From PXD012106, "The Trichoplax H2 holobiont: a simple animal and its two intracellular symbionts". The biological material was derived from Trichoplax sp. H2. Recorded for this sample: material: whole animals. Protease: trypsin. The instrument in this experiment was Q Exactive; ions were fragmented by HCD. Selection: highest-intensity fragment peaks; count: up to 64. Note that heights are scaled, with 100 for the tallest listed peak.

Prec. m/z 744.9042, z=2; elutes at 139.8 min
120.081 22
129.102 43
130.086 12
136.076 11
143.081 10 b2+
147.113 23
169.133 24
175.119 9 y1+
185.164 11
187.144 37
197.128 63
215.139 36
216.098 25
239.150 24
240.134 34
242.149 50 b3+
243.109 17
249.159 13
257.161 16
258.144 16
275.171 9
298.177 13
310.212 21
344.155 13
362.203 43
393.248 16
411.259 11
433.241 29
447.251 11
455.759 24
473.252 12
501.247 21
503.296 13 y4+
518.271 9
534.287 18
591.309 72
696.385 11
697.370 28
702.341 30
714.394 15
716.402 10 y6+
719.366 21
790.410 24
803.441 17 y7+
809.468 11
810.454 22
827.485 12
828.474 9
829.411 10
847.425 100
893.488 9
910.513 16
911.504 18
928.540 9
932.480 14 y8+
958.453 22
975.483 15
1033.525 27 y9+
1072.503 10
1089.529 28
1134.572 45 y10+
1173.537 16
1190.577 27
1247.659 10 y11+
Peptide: AAVITTESNVTNLR [very likely]
Formula: C62H109N19O23
Monoisotopic mass: 1487.7944 Da
Precursor error: -0.4 ppm
Bonds covered: 9 of 13
Source protein: RAVE complex protein Rav1 C-terminal domain-containing protein (TRIADDRAFT_54433, B3RS08)
Protein positions: 105-118
Precursor neutral mass: 1487.794 Da
Stretches of unproven order: N9-V10, T11-L13
Further peaks fit a co-eluting peptide: QKNFPVITITNQGAQGTASQK (3+), giving y1+ 147.113, b2+ 257.161, y2+ 275.171, y3+ 362.203, y4+ 433.241, b4+ 518.271, y5+ 534.287, y6+ 591.309, b6+ 714.394, y7+ 719.366, y8+ 790.410, y9+ 847.425, y10+ 975.483, y11+ 1089.529, y12+ 1190.577